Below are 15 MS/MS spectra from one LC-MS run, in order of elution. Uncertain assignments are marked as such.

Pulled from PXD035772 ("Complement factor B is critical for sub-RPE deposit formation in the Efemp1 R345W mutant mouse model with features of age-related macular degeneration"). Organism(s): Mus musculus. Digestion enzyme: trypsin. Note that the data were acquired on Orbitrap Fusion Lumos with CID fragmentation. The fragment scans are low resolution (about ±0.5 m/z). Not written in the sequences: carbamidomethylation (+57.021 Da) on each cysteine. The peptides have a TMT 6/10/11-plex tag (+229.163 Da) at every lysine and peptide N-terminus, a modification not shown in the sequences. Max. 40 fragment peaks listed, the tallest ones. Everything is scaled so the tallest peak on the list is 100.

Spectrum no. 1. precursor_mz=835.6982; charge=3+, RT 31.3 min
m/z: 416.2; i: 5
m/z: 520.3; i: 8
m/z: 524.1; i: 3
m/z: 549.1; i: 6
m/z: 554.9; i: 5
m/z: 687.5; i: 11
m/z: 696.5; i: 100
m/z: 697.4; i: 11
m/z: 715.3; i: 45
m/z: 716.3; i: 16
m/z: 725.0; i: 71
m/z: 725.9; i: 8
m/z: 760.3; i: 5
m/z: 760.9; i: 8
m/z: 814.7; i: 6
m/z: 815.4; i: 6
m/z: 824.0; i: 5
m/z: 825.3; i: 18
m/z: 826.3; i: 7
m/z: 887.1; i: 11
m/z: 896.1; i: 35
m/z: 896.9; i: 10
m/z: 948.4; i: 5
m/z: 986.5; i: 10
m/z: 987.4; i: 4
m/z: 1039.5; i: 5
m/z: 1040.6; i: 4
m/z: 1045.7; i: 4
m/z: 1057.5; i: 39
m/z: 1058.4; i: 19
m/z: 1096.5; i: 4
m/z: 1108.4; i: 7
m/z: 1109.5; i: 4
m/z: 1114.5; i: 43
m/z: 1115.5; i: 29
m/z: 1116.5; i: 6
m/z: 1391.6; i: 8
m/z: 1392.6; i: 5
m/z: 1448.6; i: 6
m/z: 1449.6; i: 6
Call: GEP[Oxidation]GEP[Oxidation]GTAGP[Oxidation]P[Oxidation]GPSVGDEDSM[Oxidation]R
Conf.: very weak
Measured neutral mass: 2504.073 Da
Fragment annotation: [(696.5, "y13^2+"), (725.0, "y14^2+"), (715.3, "b5"), (1114.5, "b10"), (1057.5, "b9"), (896.1, "y18^2+"), (1115.5, "b10 iso1"), (1058.4, "b9 iso1"), (825.3, "y7"), (716.3, "b5 iso1"), (887.1, "y18-18^2+"), (986.5, "b8"), (1391.6, "y13"), (1108.4, "y10"), (826.3, "y7 iso1"), (1449.6, "y14 iso1"), (1448.6, "y14"), (416.2, "b2"), (760.3, "y15^2+"), (554.9, "y10^2+"), (1392.6, "y13 iso1"), (1039.5, "b9-18"), (1096.5, "b10-18"), (1045.7, "y21^2+"), (987.4, "b8 iso1"), (1109.5, "y10 iso1"), (1040.6, "b9-18 iso1"), (524.1, "y4")]

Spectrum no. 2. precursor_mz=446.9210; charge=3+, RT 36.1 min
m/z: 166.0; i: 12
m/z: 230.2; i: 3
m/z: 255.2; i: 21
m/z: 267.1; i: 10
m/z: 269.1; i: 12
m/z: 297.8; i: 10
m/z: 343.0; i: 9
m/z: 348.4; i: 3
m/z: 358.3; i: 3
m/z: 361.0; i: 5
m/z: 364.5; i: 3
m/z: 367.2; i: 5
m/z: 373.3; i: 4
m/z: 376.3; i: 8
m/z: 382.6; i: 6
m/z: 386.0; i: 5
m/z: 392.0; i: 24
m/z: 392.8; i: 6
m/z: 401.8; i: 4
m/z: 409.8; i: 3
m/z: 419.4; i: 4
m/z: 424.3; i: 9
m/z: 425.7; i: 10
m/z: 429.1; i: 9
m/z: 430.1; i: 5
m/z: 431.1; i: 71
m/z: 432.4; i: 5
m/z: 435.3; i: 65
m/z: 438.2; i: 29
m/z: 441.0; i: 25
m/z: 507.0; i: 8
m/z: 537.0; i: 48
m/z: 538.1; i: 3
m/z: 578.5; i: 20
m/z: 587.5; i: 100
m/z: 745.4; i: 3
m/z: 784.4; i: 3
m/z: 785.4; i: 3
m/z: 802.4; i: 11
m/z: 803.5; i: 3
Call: HAVGPRPQTF
Conf.: very strong
Mods: only the fixed ones
Precursor mass error: +0.3 ppm
Species: Mus musculus
Measured neutral mass: 1337.741 Da
Fragment annotation: [(587.5, "b9^2+"), (537.0, "b8^2+"), (438.2, "b2"), (441.0, "parent-18^3+"), (392.0, "b9^3+"), (578.5, "b9-18^2+"), (269.1, "b3^2+"), (166.0, "y1"), (802.4, "y7"), (297.8, "b4^2+"), (267.1, "y2"), (424.3, "b6^2+"), (367.2, "b1"), (401.8, "y7^2+"), (373.3, "y6^2+"), (803.5, "y7 iso1"), (785.4, "y7-17"), (745.4, "y6"), (784.4, "y7-18")]

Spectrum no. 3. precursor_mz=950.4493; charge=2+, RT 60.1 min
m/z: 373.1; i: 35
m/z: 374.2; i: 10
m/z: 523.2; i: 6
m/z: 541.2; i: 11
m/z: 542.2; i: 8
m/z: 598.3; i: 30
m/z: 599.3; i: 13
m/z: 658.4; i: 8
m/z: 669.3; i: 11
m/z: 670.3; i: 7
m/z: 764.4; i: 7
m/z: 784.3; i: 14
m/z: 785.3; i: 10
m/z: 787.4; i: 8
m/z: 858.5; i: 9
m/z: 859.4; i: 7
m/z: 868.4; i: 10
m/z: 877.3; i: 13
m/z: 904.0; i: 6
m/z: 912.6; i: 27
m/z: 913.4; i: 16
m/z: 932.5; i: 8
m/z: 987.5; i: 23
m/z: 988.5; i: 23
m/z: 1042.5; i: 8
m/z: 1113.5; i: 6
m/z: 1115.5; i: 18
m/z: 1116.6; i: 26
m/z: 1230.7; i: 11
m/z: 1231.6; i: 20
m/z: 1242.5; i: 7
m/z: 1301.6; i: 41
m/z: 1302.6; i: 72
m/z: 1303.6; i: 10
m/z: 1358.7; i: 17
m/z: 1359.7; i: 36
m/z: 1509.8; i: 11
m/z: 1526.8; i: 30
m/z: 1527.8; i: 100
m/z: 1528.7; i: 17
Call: SNQVEAEGADAGPAPEAG selected as M+1
Conf.: very strong
Mods: only the fixed ones
Species: Mus musculus
Measured neutral mass: 1898.884 Da (M+1 peak)
Fragment annotation: [(1301.6, "b11"), (373.1, "y4"), (598.3, "y7"), (1526.8, "b14"), (987.5, "b7"), (1115.5, "b9"), (1358.7, "b12"), (784.3, "y9"), (599.3, "y7 iso1"), (1509.8, "b14-17"), (541.2, "y6"), (1230.7, "b10"), (669.3, "y8"), (374.2, "y4 iso1"), (858.5, "b6"), (658.4, "b4"), (787.4, "b5"), (523.2, "y6-18")]

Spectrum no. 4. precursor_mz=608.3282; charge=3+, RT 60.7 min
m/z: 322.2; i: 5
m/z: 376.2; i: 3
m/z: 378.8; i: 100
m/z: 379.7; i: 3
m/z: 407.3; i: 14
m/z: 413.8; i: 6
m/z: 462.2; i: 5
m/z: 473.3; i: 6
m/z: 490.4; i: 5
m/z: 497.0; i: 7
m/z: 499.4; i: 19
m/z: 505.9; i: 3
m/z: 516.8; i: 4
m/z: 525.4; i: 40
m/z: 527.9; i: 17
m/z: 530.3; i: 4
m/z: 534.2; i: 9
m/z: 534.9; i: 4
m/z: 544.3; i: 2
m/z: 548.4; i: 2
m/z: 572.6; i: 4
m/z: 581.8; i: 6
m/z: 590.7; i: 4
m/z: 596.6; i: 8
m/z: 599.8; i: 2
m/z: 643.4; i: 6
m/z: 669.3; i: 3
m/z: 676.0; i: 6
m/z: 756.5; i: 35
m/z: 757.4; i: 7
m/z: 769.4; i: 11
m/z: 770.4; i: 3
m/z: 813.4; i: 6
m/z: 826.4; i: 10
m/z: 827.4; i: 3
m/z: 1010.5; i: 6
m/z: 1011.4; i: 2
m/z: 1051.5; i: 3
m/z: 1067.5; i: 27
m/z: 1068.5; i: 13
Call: GP[Oxidation]SGPQGPSGP[Oxidation]P[Oxidation]GPK
Conf.: moderate
Not ruled out: GPSGP[Oxidation]QGPSGP[Oxidation]P[Oxidation]GPK - very weak
Localization is not certain.
Measured neutral mass: 1821.963 Da
Fragment annotation for the first candidate: [(378.8, "y5^2+"), (525.4, "b10-18^2+"), (756.5, "y5"), (1067.5, "b10"), (499.4, "y8^2+"), (527.9, "y9^2+"), (407.3, "y6^2+"), (1068.5, "b10 iso1"), (769.4, "b6"), (826.4, "b7"), (534.2, "b10^2+"), (757.4, "y5 iso1"), (581.8, "b11-18^2+"), (813.4, "y6"), (413.8, "b7^2+"), (473.3, "y2"), (643.4, "y4"), (676.0, "b13^2+"), (1010.5, "b9"), (462.2, "b8^2+"), (322.2, "y4^2+"), (590.7, "b11^2+"), (530.3, "y3"), (827.4, "b7 iso1"), (376.2, "y1"), (770.4, "b6 iso1"), (505.9, "b9^2+"), (544.3, "b4"), (1011.4, "b9 iso1")]

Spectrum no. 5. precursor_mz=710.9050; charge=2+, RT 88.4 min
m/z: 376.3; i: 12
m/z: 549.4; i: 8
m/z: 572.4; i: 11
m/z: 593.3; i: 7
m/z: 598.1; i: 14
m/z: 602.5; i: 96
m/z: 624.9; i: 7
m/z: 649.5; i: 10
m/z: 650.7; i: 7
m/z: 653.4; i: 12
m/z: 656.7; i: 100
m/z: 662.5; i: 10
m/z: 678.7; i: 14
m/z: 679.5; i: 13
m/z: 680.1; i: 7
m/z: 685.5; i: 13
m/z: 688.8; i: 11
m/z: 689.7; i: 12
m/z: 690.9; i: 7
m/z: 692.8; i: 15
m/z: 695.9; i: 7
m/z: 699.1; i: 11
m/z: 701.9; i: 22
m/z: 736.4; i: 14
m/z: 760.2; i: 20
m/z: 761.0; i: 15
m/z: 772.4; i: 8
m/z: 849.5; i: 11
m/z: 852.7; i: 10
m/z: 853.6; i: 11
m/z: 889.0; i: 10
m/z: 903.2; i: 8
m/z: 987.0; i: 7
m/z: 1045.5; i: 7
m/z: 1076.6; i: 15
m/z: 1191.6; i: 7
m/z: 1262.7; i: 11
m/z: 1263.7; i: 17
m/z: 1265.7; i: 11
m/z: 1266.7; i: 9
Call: DGGLLSGSEK
Conf.: very strong
Mods: only the fixed ones
Precursor mass error: -1.4 ppm
Measured neutral mass: 1419.795 Da
Fragment annotation: [(701.9, "parent-18^2+"), (1076.6, "y9"), (736.4, "y5"), (685.5, "b5"), (376.3, "y1"), (572.4, "b4"), (849.5, "y6"), (649.5, "y4"), (772.4, "b6"), (1045.5, "b9")]

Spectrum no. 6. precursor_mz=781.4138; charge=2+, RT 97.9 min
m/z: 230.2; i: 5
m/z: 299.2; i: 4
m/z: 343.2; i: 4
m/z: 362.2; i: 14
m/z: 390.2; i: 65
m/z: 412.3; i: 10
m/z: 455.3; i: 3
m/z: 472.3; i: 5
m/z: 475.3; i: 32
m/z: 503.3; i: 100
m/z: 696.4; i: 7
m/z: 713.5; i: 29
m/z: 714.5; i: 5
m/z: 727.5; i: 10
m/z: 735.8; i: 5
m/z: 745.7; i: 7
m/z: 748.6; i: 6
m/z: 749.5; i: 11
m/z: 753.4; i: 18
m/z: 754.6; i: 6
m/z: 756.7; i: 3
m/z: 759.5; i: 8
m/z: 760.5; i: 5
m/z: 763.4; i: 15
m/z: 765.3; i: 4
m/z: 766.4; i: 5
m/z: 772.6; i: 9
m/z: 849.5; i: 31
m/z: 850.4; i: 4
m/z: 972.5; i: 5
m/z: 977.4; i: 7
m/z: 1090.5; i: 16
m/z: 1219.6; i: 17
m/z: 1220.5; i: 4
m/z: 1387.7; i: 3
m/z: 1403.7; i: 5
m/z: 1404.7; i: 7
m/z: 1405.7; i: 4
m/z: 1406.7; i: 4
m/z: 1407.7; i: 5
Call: ISCSGN[Deamidated]QLPTVR
Conf.: very strong
Mods: deamidation on N6
Precursor mass error: -0.2 ppm
Species: Mus musculus
Measured neutral mass: 1560.813 Da
Fragment annotation: [(849.5, "b6"), (713.5, "y6"), (1219.6, "y11"), (1090.5, "b8"), (412.3, "b2-18"), (772.6, "parent-18^2+"), (696.4, "y6-17"), (977.4, "b7"), (472.3, "y4"), (714.5, "y6 iso1"), (972.5, "y9"), (850.4, "b6 iso1"), (343.2, "b1"), (1220.5, "y11 iso1"), (455.3, "y4-17"), (1387.7, "b11")]

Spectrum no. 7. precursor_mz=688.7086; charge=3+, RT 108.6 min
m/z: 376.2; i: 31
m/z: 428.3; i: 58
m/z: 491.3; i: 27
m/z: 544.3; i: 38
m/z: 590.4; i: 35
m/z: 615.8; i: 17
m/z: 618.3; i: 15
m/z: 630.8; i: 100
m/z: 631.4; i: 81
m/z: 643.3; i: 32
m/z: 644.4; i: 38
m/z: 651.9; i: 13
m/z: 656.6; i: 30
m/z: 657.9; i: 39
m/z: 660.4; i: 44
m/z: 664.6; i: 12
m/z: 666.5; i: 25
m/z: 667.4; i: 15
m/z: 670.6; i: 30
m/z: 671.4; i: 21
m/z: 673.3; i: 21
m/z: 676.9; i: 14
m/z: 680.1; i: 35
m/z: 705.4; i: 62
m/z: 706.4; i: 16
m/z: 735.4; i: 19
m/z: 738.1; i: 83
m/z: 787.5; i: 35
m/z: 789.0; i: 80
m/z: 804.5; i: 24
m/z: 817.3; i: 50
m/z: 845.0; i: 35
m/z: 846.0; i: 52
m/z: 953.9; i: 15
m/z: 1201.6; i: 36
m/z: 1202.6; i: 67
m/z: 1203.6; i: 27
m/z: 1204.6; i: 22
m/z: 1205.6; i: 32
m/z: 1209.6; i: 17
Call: RSPVADSAGW[Trp->Kynurenin]VDVDK
Conf.: very weak
Measured neutral mass: 2063.104 Da
Fragment annotation: [(630.8, "b10^2+"), (738.1, "b12^2+"), (705.4, "y4"), (428.3, "b6^2+"), (845.0, "b14^2+"), (590.4, "y3"), (787.5, "b13^2+"), (376.2, "y1"), (491.3, "y2"), (804.5, "y5"), (671.4, "b11-18^2+"), (1209.6, "y9"), (706.4, "y4 iso1")]

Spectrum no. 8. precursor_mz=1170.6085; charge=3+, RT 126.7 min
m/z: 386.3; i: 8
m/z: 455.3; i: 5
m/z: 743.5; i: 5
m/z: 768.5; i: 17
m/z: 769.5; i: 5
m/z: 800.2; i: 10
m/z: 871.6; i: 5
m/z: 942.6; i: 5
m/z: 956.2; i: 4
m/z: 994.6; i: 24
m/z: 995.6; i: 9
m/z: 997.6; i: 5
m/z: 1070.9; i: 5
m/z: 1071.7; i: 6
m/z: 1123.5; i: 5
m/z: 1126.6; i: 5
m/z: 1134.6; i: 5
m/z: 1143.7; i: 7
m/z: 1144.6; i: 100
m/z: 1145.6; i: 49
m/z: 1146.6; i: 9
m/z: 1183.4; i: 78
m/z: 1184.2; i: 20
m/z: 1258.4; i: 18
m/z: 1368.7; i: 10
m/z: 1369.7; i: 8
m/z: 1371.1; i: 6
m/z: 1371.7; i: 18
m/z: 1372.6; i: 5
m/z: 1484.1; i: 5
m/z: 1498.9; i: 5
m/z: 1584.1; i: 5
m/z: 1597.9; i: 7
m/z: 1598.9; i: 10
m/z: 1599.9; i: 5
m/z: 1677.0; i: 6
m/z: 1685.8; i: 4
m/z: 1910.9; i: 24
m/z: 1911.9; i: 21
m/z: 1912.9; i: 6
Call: LGLTEQASDPKPGASTEGSTEPEPQPLTGR selected as M+1
Conf.: strong
Mods: only the fixed ones
Species: Mus musculus
Measured neutral mass: 3508.804 Da (M+1 peak)
Fragment annotation: [(1144.6, "b9"), (1183.4, "y21^2+"), (1145.6, "b9 iso1"), (994.6, "y9"), (1910.9, "y19"), (1911.9, "y19 iso1"), (1258.4, "b21^2+"), (768.5, "y7"), (1598.9, "y15 or b11"), (1368.7, "y13"), (800.2, "b11^2+ or y15^2+"), (995.6, "y9 iso1"), (1369.7, "y13 iso1"), (1371.1, "b23^2+"), (1126.6, "b9-18"), (769.5, "y7 iso1"), (942.6, "b7"), (1584.1, "y29^2+"), (1484.1, "b25^2+"), (1123.5, "y10"), (997.6, "b16-18^2+"), (1498.9, "y27^2+"), (871.6, "b6"), (743.5, "b5"), (1685.8, "y16")]

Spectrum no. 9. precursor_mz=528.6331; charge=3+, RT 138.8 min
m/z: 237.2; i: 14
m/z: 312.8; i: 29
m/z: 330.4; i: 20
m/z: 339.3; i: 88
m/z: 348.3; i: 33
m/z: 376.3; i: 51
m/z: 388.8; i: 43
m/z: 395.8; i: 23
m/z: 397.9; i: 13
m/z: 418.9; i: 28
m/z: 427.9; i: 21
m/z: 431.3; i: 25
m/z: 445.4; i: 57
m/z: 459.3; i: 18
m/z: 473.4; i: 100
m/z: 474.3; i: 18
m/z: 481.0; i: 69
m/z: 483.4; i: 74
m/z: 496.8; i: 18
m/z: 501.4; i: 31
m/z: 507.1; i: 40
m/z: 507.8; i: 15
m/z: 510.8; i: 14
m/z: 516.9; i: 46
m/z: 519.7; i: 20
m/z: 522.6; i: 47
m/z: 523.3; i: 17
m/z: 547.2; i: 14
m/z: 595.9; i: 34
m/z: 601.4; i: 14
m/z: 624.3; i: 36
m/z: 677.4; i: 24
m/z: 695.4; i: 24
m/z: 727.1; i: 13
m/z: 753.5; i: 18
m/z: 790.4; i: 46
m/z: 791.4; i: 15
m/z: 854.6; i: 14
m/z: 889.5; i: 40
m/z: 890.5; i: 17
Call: AW[Trp->Kynurenin]DIAVATM[Oxidation]K
Conf.: strong
Mods: oxidation to kynurenine on W2 and oxidation on M9
Precursor mass error: -1.3 ppm
Species: Mus musculus
Measured neutral mass: 1582.877 Da
Fragment annotation: [(481.0, "b7^2+"), (445.4, "b6^2+"), (376.3, "y1"), (790.4, "b5"), (889.5, "b6"), (624.3, "y3"), (595.9, "b9-18^2+"), (348.3, "y4^2+"), (312.8, "y3^2+"), (695.4, "y4"), (677.4, "y4-18"), (395.8, "b5^2+"), (890.5, "b6 iso1"), (523.3, "y2"), (791.4, "b5 iso1"), (547.2, "y8^2+"), (397.9, "y5^2+")]

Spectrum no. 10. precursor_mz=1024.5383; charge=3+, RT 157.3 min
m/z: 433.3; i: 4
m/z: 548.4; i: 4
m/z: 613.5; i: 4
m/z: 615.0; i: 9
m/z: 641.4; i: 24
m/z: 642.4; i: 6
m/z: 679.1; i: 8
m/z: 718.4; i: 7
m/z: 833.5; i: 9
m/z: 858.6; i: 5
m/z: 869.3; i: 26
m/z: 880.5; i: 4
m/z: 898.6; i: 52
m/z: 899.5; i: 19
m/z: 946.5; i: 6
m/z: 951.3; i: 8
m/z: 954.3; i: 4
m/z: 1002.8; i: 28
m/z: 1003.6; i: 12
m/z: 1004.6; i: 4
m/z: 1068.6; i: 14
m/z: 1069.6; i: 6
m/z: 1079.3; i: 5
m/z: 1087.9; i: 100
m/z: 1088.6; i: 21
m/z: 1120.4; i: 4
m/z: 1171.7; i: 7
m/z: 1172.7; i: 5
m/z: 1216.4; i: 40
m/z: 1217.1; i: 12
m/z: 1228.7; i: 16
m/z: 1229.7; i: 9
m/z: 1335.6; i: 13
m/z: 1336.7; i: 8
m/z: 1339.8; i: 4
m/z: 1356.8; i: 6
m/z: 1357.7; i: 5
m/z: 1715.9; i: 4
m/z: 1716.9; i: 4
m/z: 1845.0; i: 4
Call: GPSGLP[Oxidation]GSP[Oxidation]GPP[Oxidation]GPP[Oxidation]GIQGPAGLDGLDGK
Conf.: moderate
Measured neutral mass: 3070.593 Da
Fragment annotation: [(1087.9, "y21^2+"), (898.6, "b8"), (1216.4, "y24^2+"), (1002.8, "y19^2+"), (869.3, "y16^2+"), (641.4, "b5"), (899.5, "b8 iso1"), (1228.7, "y11"), (1068.6, "b10"), (1335.6, "b13"), (1003.6, "y8"), (615.0, "y11^2+"), (1229.7, "y11 iso1"), (833.5, "y6"), (1336.7, "b13 iso1"), (951.3, "b19^2+"), (679.1, "y12^2+"), (1171.7, "y10"), (718.4, "y5"), (1356.8, "y12"), (1069.6, "b10 iso1"), (642.4, "b5 iso1"), (946.5, "y7"), (858.6, "b17^2+"), (1172.7, "y10 iso1"), (1357.7, "y12 iso1"), (1120.4, "b23^2+"), (880.5, "b8-18"), (433.3, "y2"), (548.4, "y3"), (613.5, "a5"), (1004.6, "y8 iso1"), (954.3, "y18^2+"), (1716.9, "b17 iso1"), (1715.9, "b17")]

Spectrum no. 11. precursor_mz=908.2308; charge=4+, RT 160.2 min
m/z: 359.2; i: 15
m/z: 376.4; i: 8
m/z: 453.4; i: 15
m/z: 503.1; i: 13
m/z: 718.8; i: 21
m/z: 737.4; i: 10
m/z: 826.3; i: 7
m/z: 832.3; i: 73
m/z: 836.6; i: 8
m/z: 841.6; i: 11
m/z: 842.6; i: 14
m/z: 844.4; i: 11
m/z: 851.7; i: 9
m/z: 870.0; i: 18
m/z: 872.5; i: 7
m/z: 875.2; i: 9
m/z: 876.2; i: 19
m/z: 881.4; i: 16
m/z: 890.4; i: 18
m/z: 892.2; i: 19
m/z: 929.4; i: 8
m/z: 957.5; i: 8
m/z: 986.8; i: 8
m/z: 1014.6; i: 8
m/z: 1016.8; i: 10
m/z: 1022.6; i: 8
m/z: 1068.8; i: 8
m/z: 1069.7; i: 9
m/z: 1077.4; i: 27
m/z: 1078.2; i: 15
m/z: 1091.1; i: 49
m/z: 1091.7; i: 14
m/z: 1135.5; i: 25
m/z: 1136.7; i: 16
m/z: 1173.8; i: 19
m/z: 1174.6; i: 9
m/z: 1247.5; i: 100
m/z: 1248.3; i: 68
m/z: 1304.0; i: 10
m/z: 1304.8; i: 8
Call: TTASM[Oxidation]VSVLPQDPTKPCVHFLTATPDPSR selected as M+2
Conf.: strong
Mods: oxidation on M5
Species: Mus musculus
Measured neutral mass: 3628.894 Da (M+2 peak)
Fragment annotation: [(1247.5, "y20^2+"), (1091.1, "b26^3+"), (1077.4, "y17^2+"), (1135.5, "b9"), (718.8, "y17^3+"), (1136.7, "b9 iso1"), (359.2, "y3"), (844.4, "y8"), (737.4, "b5"), (1304.0, "y21^2+"), (1022.6, "b8"), (957.5, "y9"), (836.6, "b6"), (826.3, "y8-18")]

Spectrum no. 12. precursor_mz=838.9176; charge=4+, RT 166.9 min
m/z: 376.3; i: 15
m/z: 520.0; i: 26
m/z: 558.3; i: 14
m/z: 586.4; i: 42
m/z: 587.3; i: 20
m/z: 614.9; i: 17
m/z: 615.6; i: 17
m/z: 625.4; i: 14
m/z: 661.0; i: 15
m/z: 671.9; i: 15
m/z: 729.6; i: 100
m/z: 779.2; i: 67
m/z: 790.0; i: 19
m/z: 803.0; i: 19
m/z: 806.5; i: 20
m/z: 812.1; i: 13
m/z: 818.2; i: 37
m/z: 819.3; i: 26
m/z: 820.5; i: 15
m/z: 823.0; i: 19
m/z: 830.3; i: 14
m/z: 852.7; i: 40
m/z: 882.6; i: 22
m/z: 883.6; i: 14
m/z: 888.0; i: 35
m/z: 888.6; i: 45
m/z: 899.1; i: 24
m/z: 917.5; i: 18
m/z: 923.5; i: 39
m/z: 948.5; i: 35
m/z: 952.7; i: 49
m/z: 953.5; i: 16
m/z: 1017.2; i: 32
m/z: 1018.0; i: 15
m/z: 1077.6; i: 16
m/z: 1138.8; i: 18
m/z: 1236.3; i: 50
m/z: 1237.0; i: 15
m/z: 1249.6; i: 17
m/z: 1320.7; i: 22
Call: TLNFNEEGDAEEAM[Oxidation]VDNW[Trp->Kynurenin]RPAQPLK
Conf.: strong
Mods: oxidation on M14 and oxidation to kynurenine on W18
Precursor mass error: -1.0 ppm
Species: Mus musculus
Measured neutral mass: 3351.641 Da
Fragment annotation: [(729.6, "y10^2+"), (779.2, "y11^2+"), (1236.3, "b19^2+"), (952.7, "y14^2+"), (586.4, "y3"), (852.7, "y12^2+"), (888.0, "y13^2+"), (948.5, "b6 or b15^2+"), (1017.2, "y15^2+"), (520.0, "y7^2+"), (899.1, "b14^2+"), (882.6, "y6"), (1320.7, "b10"), (587.3, "y3 iso1"), (790.0, "b12^2+"), (1138.8, "y18^2+"), (1249.6, "b9"), (614.9, "y8^2+"), (1077.6, "b7"), (671.9, "y9^2+"), (376.3, "y1"), (661.0, "b10^2+"), (883.6, "y6 iso1"), (625.4, "b9^2+"), (558.3, "b3")]

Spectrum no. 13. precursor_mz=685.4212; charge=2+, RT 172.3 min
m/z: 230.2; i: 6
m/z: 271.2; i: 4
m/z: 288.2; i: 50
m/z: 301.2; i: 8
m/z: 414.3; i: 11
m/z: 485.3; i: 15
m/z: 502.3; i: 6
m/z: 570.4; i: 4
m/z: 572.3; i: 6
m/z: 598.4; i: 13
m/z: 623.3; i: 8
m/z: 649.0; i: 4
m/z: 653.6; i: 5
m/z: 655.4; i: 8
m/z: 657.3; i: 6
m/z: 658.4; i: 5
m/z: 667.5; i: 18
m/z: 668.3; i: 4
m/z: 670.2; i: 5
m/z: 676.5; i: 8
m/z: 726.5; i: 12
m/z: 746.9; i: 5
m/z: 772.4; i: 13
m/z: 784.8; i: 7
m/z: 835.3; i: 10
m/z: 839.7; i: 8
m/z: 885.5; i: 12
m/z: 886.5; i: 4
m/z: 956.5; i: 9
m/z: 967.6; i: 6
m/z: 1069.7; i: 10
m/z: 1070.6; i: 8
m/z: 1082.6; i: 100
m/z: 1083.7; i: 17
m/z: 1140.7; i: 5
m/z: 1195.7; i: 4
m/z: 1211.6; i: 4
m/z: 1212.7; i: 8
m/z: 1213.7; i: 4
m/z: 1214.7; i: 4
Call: ALALGALQN[Deamidated]IR
Conf.: very strong
Mods: deamidation on N9
Precursor mass error: -1.0 ppm
Species: Mus musculus
Measured neutral mass: 1368.828 Da
Fragment annotation: [(1082.6, "b9"), (288.2, "y2"), (1083.7, "b9 iso1"), (485.3, "b3"), (598.4, "b4"), (772.4, "y7"), (726.5, "b6"), (885.5, "y8"), (414.3, "b2"), (1069.7, "y10"), (956.5, "y9"), (839.7, "b7"), (676.5, "parent-18^2+"), (1070.6, "y10 iso1"), (655.4, "b5"), (301.2, "b1"), (967.6, "b8"), (886.5, "y8 iso1"), (570.4, "a4"), (1195.7, "b10"), (271.2, "y2-17")]

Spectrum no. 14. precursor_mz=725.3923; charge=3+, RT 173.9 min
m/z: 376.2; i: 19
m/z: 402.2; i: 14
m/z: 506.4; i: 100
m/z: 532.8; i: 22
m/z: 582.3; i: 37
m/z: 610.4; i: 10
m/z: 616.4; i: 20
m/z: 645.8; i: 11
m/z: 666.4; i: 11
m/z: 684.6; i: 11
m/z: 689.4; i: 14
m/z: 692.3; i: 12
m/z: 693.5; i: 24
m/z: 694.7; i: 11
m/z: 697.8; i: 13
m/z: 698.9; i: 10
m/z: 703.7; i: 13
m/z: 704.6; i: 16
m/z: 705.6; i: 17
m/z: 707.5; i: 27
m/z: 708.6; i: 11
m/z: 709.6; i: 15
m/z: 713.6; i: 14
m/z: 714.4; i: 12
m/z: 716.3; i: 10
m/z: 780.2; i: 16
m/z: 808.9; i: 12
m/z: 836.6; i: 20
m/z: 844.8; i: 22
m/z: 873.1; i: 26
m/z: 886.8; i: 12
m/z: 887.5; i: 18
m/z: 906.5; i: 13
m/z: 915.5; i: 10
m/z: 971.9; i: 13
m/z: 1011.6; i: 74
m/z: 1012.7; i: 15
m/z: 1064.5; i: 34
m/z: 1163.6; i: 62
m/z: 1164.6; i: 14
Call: QLYGDEEVPAGGIITGIGR
Conf.: strong
Mods: only the fixed ones
Precursor mass error: -1.4 ppm
Species: Mus musculus
Measured neutral mass: 2173.155 Da
Fragment annotation: [(506.4, "y11^2+"), (1011.6, "y11"), (1163.6, "b8"), (582.3, "b8^2+"), (1064.5, "b7"), (616.4, "y6"), (836.6, "b14^2+"), (780.2, "b13^2+"), (1012.7, "y11 iso1"), (402.2, "y4"), (1164.6, "b8 iso1"), (906.5, "b16-18^2+"), (694.7, "b11^2+"), (666.4, "b10^2+"), (915.5, "b16^2+")]

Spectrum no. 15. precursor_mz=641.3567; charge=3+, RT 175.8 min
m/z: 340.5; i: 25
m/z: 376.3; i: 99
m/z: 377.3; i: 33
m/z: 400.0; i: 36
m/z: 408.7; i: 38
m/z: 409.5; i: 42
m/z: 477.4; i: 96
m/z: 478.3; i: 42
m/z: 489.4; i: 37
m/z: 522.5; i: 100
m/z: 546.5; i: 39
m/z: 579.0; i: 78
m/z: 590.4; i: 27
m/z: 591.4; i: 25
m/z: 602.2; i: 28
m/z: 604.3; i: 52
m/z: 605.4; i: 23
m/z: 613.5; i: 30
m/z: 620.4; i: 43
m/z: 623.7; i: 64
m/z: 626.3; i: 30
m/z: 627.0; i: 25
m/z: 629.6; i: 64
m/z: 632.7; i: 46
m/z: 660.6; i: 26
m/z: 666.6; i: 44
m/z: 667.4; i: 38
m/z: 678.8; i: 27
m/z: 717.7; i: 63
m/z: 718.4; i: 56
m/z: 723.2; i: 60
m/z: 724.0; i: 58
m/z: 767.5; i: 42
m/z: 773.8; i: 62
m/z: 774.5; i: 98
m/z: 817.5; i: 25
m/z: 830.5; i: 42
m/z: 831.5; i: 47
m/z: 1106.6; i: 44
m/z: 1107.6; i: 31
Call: IM[Oxidation]NLICDPELTK selected as M+1
Conf.: strong
Not ruled out: IM[Oxidation]N[Deamidated]LICDPELTK - very weak
Deamidation and a 13C precursor both add about 1 Da.
Mods: oxidation on M2
Species: Mus musculus
Measured neutral mass: 1921.048 Da (M+1 peak)
Fragment annotation for the first candidate: [(376.3, "y1"), (477.4, "y2"), (773.8, "b11^2+"), (723.2, "b10^2+"), (604.3, "b3"), (666.6, "b9^2+"), (478.3, "y2 iso1"), (830.5, "b5"), (546.5, "y7^2+"), (377.3, "y1 iso1"), (602.2, "b8^2+"), (590.4, "y3"), (605.4, "b3 iso1")]